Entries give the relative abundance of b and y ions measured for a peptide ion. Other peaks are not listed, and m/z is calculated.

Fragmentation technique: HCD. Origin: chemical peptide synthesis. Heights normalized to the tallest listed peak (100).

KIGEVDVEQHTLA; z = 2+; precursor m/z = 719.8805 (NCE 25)
> 203.139 2 [y2]
> 242.186 7 [b2]
> 299.208 1 [b3]
> 304.187 3 [y3]
> 428.250 5 [b4]
> 441.246 10 [y4]
> 527.319 6 [b5]
> 568.291 36 [b10^2]
> 569.304 6 [y5]
> 618.815 100 [b11^2]
> 642.346 8 [b6]
> 655.833 2 [y12^2]
> 675.357 62 [b12^2]
> 698.347 7 [y6]
> 741.414 5 [b7]
> 797.415 5 [y7]
> 870.457 8 [b8]
> 912.442 6 [y8]
> 998.515 14 [b9]
> 1011.511 5 [y9]
> 1135.574 7 [b10]
> 1140.553 1 [y10]
> 1197.575 15 [y11]
> 1310.659 4 [y12]

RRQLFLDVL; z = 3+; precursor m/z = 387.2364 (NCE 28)
> 132.102 11 [y1]
> 231.170 1 [y2]
> 277.680 1 [b4^2]
> 351.214 3 [b5^2]
> 407.756 3 [b6^2]
> 465.269 100 [b7^2]
> 514.804 3 [b8^2]

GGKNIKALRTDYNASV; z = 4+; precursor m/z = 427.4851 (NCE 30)
> 115.050 1 [b2]
> 118.086 38 [y1]
> 205.118 16 [y2]
> 243.145 7 [b3]
> 299.687 3 [b6^2]
> 357.188 8 [b4]
> 385.560 18 [b11^3]
> 439.914 13 [b12^3]
> 470.272 15 [b5]
> 477.928 45 [b13^3]
> 501.607 5 [b14^3]
> 577.836 28 [b11^2]
> 598.367 3 [b6]
> 659.367 56 [b12^2]
> 716.389 100 [b13^2]
> 751.907 26 [b14^2]

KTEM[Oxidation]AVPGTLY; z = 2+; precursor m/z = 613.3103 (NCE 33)
> 182.081 49 [y1]
> 295.165 31 [y2]
> 359.193 2 [b3]
> 466.231 4 [b9^2]
> 550.287 49 [y5]
> 577.265 11 [b5]
> 649.356 4 [y6]
> 676.333 100 [b6]
> 773.386 2 [b7]
> 830.408 12 [b8]
> 931.455 54 [b9]
> 1044.539 11 [b10]

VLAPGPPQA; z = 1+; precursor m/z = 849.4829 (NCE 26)
> 213.160 1 [b2]
> 218.114 1 [y2]
> 284.197 1 [b3]
> 315.166 3 [y3]
> 381.250 1 [b4]
> 412.219 34 [y4]
> 438.271 1 [b5]
> 469.241 5 [y5]
> 535.324 3 [b6]
> 566.293 100 [y6]
> 632.377 1 [b7]
> 637.330 17 [y7]
> 750.414 1 [y8]
> 760.435 2 [b8]

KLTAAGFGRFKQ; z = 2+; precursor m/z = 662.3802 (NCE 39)
> 147.076 30 [y1]
> 242.186 29 [b2]
> 275.171 13 [y2]
> 343.234 8 [b3]
> 391.719 2 [y6^2]
> 414.271 6 [b4]
> 420.230 6 [y7^2]
> 422.240 6 [y3]
> 455.748 6 [y8^2]
> 485.308 4 [b5]
> 491.267 3 [y9^2]
> 541.791 2 [y10^2]
> 578.341 3 [y4]
> 589.346 3 [b11^2]
> 635.362 18 [y5]
> 689.398 2 [b7]
> 746.420 2 [b8]
> 782.431 19 [y6]
> 839.452 64 [y7]
> 902.521 1 [b9]
> 910.489 66 [y8]
> 981.526 55 [y9]
> 1049.589 11 [b10]
> 1082.574 100 [y10]
> 1195.658 36 [y11]

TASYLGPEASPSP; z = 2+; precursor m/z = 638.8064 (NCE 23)
> 116.071 100 [y1]
> 173.092 14 [b2]
> 203.103 22 [y2]
> 260.124 9 [b3]
> 300.155 66 [y3]
> 387.187 30 [y4]
> 423.187 11 [b4]
> 458.225 5 [y5]
> 536.271 35 [b5]
> 593.293 9 [b6]
> 684.320 31 [y7]
> 741.341 83 [y8]
> 819.388 23 [b8]
> 854.425 26 [y9]
> 890.425 20 [b9]
> 977.457 44 [b10]
> 1017.489 9 [y10]
> 1104.521 12 [y11]
> 1161.542 69 [b12]

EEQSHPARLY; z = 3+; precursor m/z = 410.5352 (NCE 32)
> 182.081 2 [y1]
> 259.092 1 [b2]
> 295.165 1 [y2]
> 310.182 11 [y5^2]
> 378.711 7 [y6^2]
> 422.227 3 [y7^2]
> 451.266 3 [y3]
> 486.257 2 [y8^2]
> 522.303 10 [y4]
> 524.762 1 [b9^2]
> 550.778 1 [y9^2]
> 619.356 100 [y5]
> 756.415 5 [y6]
> 843.447 2 [y7]

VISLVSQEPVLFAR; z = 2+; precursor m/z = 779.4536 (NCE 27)
> 175.119 3 [y1]
> 213.160 21 [b2]
> 246.156 10 [y2]
> 300.192 35 [b3]
> 393.224 11 [y3]
> 413.276 25 [b4]
> 480.269 1 [y8^2]
> 506.309 6 [y4]
> 512.344 14 [b5]
> 523.785 2 [y9^2]
> 573.319 3 [y10^2]
> 599.376 2 [b6]
> 605.377 1 [y5]
> 629.861 2 [y11^2]
> 673.377 3 [y12^2]
> 702.430 47 [y6]
> 727.435 2 [b7]
> 729.919 1 [y13^2]
> 831.472 27 [y7]
> 856.477 5 [b8]
> 953.530 1 [b9]
> 959.531 21 [y8]
> 1046.563 100 [y9]
> 1052.599 1 [b10]
> 1145.631 35 [y10]
> 1165.683 1 [b11]
> 1258.715 5 [y11]
> 1312.751 1 [b12]
> 1345.747 20 [y12]
> 1458.832 1 [y13]

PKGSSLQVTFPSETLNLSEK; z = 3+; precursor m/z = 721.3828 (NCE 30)
> 147.113 25 [y1]
> 226.155 10 [b2]
> 363.187 13 [y3]
> 399.229 12 [b8^2]
> 449.753 21 [b9^2]
> 457.241 23 [b5]
> 476.271 9 [y4]
> 559.290 78 [y10^2]
> 570.325 16 [b6]
> 590.314 17 [y5]
> 632.825 24 [y11^2]
> 698.383 58 [b7]
> 797.452 42 [b8]
> 804.446 18 [y7]
> 898.499 32 [b9]
> 933.489 14 [y8]
> 1020.521 33 [y9]
> 1045.568 22 [b10]
> 1117.573 100 [y10]